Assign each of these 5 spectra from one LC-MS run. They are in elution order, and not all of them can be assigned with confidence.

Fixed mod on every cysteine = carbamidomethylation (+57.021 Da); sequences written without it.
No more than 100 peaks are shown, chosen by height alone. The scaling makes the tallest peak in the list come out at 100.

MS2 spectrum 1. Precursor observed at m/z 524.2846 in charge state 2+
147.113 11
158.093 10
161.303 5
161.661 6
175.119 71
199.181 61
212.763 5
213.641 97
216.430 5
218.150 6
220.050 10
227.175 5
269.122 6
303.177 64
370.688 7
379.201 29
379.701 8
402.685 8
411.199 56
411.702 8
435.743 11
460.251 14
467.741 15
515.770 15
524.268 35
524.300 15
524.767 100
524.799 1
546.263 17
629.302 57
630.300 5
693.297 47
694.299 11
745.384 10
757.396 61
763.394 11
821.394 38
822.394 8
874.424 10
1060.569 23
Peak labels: y1 +R (175.119) | y2 +Q (303.177) | y4 +QN[Deamidated] (546.263) | y5 +M[Oxidation] (693.297) | y6 +K (821.394) | y6(2+) (411.199) | y7(2+) +L (467.741) | b2 +LL (227.175) | b6 (745.384) | y1-17 (158.093) | y5-64 (629.302) | y6-64 (757.396) | y6-64(2+) (379.201) | y6-17(2+) (402.685) | y7-64(2+) (435.743) | a2 (199.181) | parent-17(2+) (515.770) | y6-64(2+) iso1 (379.701) | y6(2+) iso1 (411.702) | y5-64 iso1 (630.300) | y5 iso1 (694.299) | y6 iso1 (822.394)
Best match: LLKM[Oxidation]QN[Deamidated]QR, high
Calculated mass: 1046.5543 Da; Measured neutral mass: 1046.555 Da

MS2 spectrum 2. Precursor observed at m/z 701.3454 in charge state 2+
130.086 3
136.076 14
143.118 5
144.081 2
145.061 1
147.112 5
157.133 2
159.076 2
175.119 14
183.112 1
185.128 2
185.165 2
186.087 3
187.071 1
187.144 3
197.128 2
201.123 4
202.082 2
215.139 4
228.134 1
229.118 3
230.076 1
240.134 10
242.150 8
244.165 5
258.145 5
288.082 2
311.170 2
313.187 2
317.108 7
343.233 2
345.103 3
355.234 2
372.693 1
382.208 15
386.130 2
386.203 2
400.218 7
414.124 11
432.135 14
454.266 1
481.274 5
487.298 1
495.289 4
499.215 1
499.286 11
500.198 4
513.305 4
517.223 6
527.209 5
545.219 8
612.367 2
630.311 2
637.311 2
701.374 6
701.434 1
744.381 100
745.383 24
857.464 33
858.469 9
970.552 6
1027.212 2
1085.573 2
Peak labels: y1 +K (147.112) | y2 +P (244.165) | y5 +TAP (513.305) | y8 +KN[Deamidated]T (857.464) | y9 +L (970.552) | y10 +D (1085.573) | b2 +NS (202.082) | b3 +N[Deamidated] (317.108) | b4 +D (432.135) | b5 +L (545.219) | y1-17 (130.086) | y5-18 (495.289) | b4-18 (414.124) | b5-18 (527.209) | a5 (517.223) | y8 iso1 (858.469)
Best match: NSN[Deamidated]DLKN[Deamidated]TTAPPK, moderate; or N[Deamidated]SNDLKN[Deamidated]TTAPPK, very low
Measured neutral mass: 1400.676 Da

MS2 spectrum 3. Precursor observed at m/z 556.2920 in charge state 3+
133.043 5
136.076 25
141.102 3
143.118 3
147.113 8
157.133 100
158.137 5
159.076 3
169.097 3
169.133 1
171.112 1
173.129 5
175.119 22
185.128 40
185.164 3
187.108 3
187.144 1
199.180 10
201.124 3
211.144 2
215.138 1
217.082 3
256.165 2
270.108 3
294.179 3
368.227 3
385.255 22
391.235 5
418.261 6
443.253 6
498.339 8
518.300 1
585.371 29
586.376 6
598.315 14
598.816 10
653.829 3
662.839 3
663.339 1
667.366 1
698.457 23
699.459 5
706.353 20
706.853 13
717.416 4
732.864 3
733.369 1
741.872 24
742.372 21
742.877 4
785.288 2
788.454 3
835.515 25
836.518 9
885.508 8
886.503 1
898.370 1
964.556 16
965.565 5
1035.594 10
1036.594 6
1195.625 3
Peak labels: y1 +R (175.119) | y3 +PL (385.255) | y4 +L (498.339) | y5 +S (585.371) | y6 +L (698.457) | y7 +H (835.515) | y7(2+) (418.261) | y8 +Q[Deamidated] (964.556) | y9 +A (1035.594) | y9(2+) (518.300) | y10 +C (1195.625) | y10(2+) (598.315) | y11(2+) +E (662.839) | y12(2+) +S (706.353) | y13(2+) +A (741.872) | b2 +AL (185.128) | b3 +A (256.165) | y3-17 (368.227) | y11-18(2+) (653.829) | y13-18(2+) (732.864) | a2 (157.133) | internal AS (159.076) | internal LS-28 (173.129) | internal LS (201.124) | internal LP (211.144) | internal SE (217.082) | immonium C(cam) (133.043) | a2 iso1 (158.137) | y5 iso1 (586.376) | y10(2+) iso1 (598.816) | y11(2+) iso1 (663.339) | y6 iso1 (699.459) | y12(2+) iso1 (706.853) | y13-18(2+) iso1 (733.369) | y13(2+) iso1 (742.372) | y13(2+) iso2 (742.877) | y7 iso1 (836.518) | y8 iso1 (965.565) | y9 iso1 (1036.594)
Best match: ALASECAQ[Deamidated]HLSLPLR, very high
Calculated mass: 1665.8508 Da; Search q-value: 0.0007; Measured neutral mass: 1665.854 Da

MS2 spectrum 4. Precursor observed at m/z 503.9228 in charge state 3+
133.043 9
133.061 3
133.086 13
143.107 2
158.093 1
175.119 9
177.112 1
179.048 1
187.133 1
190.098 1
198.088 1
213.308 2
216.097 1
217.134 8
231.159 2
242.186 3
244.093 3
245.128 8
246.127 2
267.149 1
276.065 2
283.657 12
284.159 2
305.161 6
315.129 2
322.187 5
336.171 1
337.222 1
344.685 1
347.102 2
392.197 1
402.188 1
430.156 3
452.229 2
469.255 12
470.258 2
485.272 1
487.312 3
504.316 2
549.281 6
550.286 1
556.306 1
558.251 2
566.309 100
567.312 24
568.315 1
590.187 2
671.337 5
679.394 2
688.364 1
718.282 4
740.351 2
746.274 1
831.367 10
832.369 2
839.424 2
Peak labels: y1 +R (175.119) | y2 +F (322.187) | y3 +F (469.255) | y4 +P (566.309) | y4(2+) (283.657) | y5 +I (679.394) | y6 +C (839.424) | b2 +IK (242.186) | b4 +N[Deamidated]Q (485.272) | b5 +A (556.306) | b6 +D (671.337) | b6(2+) (336.171) | b7 +C (831.367) | y1-17 (158.093) | y2-17 (305.161) | y3-17 (452.229) | y4-17 (549.281) | internal N[Deamidated]Q-28 (216.097) | internal PF-28 (217.134) | internal N[Deamidated]Q (244.093) | internal PF (245.128) | internal DC (276.065) | internal N[Deamidated]QA (315.129) | internal ADC (347.102) | internal PFF (392.197) | internal N[Deamidated]QAD (430.156) | immonium C(cam) (133.043) | y4(2+) iso1 (284.159) | y3 iso1 (470.258) | y4-17 iso1 (550.286) | y4 iso1 (567.312) | y4 iso2 (568.315) | b7 iso1 (832.369)
Best match: IKN[Deamidated]QADCIPFFR, low; or IKNQ[Deamidated]ADCIPFFR, low
Measured neutral mass: 1508.747 Da

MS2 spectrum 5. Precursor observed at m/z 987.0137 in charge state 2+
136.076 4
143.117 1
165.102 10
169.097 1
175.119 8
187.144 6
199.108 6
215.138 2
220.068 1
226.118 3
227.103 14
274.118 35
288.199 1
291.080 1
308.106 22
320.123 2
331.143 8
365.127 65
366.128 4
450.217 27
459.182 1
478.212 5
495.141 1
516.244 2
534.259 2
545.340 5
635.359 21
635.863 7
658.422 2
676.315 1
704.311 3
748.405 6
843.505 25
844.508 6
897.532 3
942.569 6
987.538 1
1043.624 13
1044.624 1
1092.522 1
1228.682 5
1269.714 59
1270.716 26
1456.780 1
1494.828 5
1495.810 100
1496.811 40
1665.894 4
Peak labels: y1 +R (175.119) | y2 +L (288.199) | y5 +GTV (545.340) | y6 +L (658.422) | y8 +GQ (843.505) | y9 +V (942.569) | y10 +T (1043.624) | y12 +PE (1269.714) | y12(2+) (635.359) | y14 +PQ[Deamidated] (1495.810) | y14(2+) (748.405) | y16 +GL (1665.894) | b2 +FC (308.106) | b3 +G (365.127) | b4 +L (478.212) | b6 +PQ[Deamidated] (704.311) | a4 (450.217) | a6 (676.315) | internal PQ[Deamidated]-28 (199.108) | internal PQ[Deamidated] (227.103) | internal CGL (331.143) | b3 iso1 (366.128) | y12(2+) iso1 (635.863) | y8 iso1 (844.508) | y10 iso1 (1044.624) | y12 iso1 (1270.716) | y14 iso1 (1496.811)
Best match: FCGLPQ[Deamidated]PETVGQLGTVLR, very high
Calculated mass: 1972.0088 Da; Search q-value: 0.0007; Measured neutral mass: 1972.013 Da

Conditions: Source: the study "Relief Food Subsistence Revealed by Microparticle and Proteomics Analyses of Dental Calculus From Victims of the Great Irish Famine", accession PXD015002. Sample species: Homo sapiens. Sample details: material: dental calculus (archaeological). Proteins were proteolysed with trypsin. Recorded on Q Exactive.